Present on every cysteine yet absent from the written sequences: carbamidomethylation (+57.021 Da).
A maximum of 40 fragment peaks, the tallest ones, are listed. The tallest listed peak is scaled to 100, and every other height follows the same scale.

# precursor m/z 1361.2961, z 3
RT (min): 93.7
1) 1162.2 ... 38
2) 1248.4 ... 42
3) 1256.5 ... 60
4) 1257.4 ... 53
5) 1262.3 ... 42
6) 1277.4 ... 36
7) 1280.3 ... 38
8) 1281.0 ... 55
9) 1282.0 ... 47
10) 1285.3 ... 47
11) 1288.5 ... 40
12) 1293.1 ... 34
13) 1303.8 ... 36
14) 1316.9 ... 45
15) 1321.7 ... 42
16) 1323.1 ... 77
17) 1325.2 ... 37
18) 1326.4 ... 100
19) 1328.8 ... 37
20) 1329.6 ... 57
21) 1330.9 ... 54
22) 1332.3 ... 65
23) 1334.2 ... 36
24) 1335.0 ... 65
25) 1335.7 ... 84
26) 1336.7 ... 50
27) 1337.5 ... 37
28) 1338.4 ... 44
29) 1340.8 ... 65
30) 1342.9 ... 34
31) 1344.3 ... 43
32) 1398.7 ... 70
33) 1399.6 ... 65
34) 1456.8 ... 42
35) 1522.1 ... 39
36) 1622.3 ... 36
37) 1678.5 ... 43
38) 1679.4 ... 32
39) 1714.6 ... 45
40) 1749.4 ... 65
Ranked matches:
1. MYWKHENAAPALPEGCRLPAEGGPATDQVMAQPGSGCK, probability 0.35
What each peak is: y12+ 1277.4 | y26++ 1335.7

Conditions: Digestion enzyme: trypsin. Peptides were fragmented with CID. Low-resolution MS/MS; allow 0.5 m/z on fragment masses.